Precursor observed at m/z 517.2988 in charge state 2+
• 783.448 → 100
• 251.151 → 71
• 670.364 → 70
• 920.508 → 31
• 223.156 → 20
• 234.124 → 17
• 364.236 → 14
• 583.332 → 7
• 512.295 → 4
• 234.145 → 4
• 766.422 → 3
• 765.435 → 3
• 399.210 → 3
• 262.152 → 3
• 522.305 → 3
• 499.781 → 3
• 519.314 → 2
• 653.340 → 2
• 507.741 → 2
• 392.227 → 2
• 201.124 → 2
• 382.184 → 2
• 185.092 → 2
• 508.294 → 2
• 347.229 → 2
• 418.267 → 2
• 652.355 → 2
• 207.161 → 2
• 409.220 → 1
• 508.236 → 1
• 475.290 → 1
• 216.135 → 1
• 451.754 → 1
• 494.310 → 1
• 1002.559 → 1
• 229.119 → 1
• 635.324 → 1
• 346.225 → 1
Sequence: LHISALHSR (0.99)
Modifications: none
Formula: C45H76N16O12
Intensity explained: 89%
Bond coverage: 7 of 8
Taxon: Saccharomyces cerevisiae
Order not shown by the fragments: S8-R9
Annotation: 783.45 [y7], 251.15 [b2], 670.36 [y6], 920.51 [y8], 223.16 [a2], 364.24 [b3], 583.33 [y5], 512.30 [y4], 766.42 [y7-NH3], 765.44 [y7-H2O], 399.21 [y3], 262.15 [y2], 522.31 [b5], 653.34 [y6-NH3], 392.23 [y7^2], 201.12 [IS internal], 382.18 [y3-NH3], 508.29 [precursor-H2O^2], 652.36 [y6-H2O], 409.22 [HISA internal], 451.75 [y8-H2O^2], 494.31 [a5], 346.23 [b3-H2O]

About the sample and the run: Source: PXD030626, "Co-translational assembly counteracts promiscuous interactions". Biological source: Saccharomyces cerevisiae. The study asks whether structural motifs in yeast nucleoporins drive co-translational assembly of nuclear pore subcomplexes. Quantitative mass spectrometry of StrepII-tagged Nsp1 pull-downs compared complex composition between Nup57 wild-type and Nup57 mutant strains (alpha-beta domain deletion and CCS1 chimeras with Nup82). The sample: material: affinity pull-down eluate. Digestion was done with trypsin. The mass spectrometer used for acquisition was Orbitrap Fusion Lumos. These are deconvoluted peaks, so an ion of higher charge, the precursor included, can appear at its 1+ m/z.